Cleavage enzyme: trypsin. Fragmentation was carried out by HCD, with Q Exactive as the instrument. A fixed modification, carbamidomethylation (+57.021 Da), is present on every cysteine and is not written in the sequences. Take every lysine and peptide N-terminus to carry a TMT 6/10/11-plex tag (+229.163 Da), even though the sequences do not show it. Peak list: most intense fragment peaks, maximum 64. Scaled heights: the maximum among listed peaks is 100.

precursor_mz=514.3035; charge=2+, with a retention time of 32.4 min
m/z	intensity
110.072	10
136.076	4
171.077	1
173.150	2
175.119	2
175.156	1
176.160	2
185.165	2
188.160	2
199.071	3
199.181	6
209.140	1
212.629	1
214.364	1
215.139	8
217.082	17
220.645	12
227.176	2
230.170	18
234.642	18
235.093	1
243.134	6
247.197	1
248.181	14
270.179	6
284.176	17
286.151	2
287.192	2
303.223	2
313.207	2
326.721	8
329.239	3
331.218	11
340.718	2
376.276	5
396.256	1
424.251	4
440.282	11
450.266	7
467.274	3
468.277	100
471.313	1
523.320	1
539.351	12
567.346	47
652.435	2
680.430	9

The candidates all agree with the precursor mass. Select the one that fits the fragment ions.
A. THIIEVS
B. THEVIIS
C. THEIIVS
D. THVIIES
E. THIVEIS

D fits best. Matched b and y ions: 2 for A, 2 for B, 2 for C, 6 for D and 4 for E.

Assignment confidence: fairly high
Fragment annotation: [(468.277, "b2"), (567.346, "b3"), (230.170, "cleaved tag"), (217.082, "y2-H2O"), (539.351, "a3"), (440.282, "a2"), (331.218, "b1"), (110.072, "H immonium"), (680.430, "b4"), (215.139, "internal IE-CO"), (450.266, "b2-H2O"), (243.134, "internal IE"), (199.181, "internal II-CO"), (340.718, "b4++"), (652.435, "a4"), (227.176, "internal II"), (303.223, "a1"), (235.093, "y2")]